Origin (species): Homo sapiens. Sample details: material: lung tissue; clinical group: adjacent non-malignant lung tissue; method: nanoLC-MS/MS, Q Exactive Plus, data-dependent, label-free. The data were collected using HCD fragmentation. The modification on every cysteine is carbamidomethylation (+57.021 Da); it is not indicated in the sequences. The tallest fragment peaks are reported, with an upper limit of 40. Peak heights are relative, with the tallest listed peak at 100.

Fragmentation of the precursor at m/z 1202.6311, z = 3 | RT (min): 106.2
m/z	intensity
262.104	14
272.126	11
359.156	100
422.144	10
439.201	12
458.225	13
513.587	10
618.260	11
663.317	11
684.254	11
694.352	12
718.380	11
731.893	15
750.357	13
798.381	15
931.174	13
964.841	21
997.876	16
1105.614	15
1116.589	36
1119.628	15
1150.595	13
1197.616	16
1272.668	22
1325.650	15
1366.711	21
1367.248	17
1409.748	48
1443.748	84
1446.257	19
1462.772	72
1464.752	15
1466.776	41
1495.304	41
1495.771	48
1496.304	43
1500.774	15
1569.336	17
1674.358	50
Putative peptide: ASVPDGFLSELTQQLAQATGKPPQYIAVHVVPDQ at M+1 (confidence 60%)
Peaks accounted for:
262.104	14	y2
272.126	11	unassigned
359.156	100	y3
422.144	10	unassigned
439.201	12	unassigned
458.225	13	y4
513.587	10	unassigned
618.260	11	unassigned
663.317	11	unassigned
684.254	11	unassigned
694.352	12	y6
718.380	11	unassigned
731.893	15	y13(2+)
750.357	13	unassigned
798.381	15	unassigned
931.174	13	unassigned
964.841	21	unassigned
997.876	16	unassigned
1105.614	15	unassigned
1116.589	36	y31(3+)
1119.628	15	unassigned
1150.595	13	unassigned
1197.616	16	unassigned
1272.668	22	unassigned
1325.650	15	unassigned
1366.711	21	unassigned
1367.248	17	unassigned
1409.748	48	y26(2+)
1443.748	84	unassigned
1446.257	19	unassigned
1462.772	72	y13
1464.752	15	unassigned
1466.776	41	unassigned
1495.304	41	unassigned
1495.771	48	unassigned
1496.304	43	unassigned
1500.774	15	unassigned
1569.336	17	unassigned
1674.358	50	y31(2+)